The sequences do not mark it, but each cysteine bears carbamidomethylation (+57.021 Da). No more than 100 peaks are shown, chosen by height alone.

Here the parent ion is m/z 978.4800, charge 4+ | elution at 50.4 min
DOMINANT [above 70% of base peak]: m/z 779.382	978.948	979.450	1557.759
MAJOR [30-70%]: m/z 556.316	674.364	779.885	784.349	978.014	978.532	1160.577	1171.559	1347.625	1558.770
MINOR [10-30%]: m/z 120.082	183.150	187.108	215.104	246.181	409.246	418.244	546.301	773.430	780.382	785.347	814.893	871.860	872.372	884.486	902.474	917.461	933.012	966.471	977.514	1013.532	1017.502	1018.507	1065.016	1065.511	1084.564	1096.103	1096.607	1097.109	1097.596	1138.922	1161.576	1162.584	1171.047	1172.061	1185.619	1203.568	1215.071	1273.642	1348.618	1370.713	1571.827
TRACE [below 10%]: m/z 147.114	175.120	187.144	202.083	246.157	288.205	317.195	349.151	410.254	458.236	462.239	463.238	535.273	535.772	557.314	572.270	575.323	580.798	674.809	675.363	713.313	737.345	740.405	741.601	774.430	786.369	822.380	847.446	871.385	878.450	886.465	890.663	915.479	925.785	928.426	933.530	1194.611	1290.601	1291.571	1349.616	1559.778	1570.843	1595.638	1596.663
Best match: TLGGYSWGLGPAPLLSPDPSSASAAPIGSGEDEVQQTAAR
Confidence: very likely, 90%
Backbone bonds with an ion: 19 of 39
From protein: Transmembrane protein 161A (TMEM161A, Q9NX61)
Residues: 394-433
Organism: Homo sapiens
Precursor neutral mass: 3909.891 Da
Order not shown by the fragments: T1-G8, L9-A12, P13-L14, L15-S16, P17-D18, P19-A24, P26-I27, G30-E31
Fragment annotation: 175.120 y(1), 187.144 a(2), 202.083 internal GSG, 246.157 y(2), 317.195 y(3), 418.244 y(4), 546.301 y(5), 674.364 y(6), 675.363 y(6) M+1, 773.430 y(7), 774.430 y(7) M+1, 779.382 y(15)^2+, 779.885 y(15)^2+ M+1, 780.382 y(15)^2+ M+2, 814.893 y(16)^2+, 822.380 b(8), 902.474 y(8), 917.461 b(9)-H2O, 1017.502 y(9), 1018.507 y(9) M+1, 1065.016 y(22)^2+, 1065.511 y(22)^2+ M+1, 1160.577 b(12), 1161.576 b(12) M+1, 1162.584 b(12) M+2, 1171.047 y(24)^2+, 1203.568 y(11), 1290.601 y(12), 1347.625 y(13), 1348.618 y(13) M+1, 1349.616 y(13) M+2, 1370.713 b(14), 1557.759 y(15), 1558.770 y(15) M+1, 1559.778 y(15) M+2, 1570.843 b(16)

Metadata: Organism: Homo sapiens. Digestion was done with trypsin. Precursor fragmentation: HCD.